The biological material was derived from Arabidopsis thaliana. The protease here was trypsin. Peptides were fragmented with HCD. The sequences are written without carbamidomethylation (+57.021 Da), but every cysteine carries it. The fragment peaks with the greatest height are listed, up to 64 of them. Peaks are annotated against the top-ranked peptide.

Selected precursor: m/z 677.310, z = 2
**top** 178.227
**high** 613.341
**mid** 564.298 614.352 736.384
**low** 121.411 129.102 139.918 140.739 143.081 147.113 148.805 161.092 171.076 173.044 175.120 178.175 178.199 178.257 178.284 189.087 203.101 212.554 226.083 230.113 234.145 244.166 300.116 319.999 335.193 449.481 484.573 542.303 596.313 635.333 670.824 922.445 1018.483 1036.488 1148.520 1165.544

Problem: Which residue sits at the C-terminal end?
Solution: K, lysine.

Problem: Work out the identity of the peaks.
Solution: 147.113 y1 +K | 234.145 y2 +S | 335.193 y3 +T | 564.298 y5 +TQ | 635.333 y6 +A | 736.384 y7 +T | 922.445 y9 +GE | 1036.488 y10 +N | 189.087 b2 +ST | 129.102 y1-H2O | 1018.483 y10-H2O | 171.076 b2-H2O | 300.116 b3-H2O | 161.092 a2

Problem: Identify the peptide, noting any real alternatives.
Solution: STENGETATQTSK
Reliability: 99%
Alternatives: none

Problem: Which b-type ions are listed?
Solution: b2.

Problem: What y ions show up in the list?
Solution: y1, y2, y3, y5, y6, y7, y9 and y10.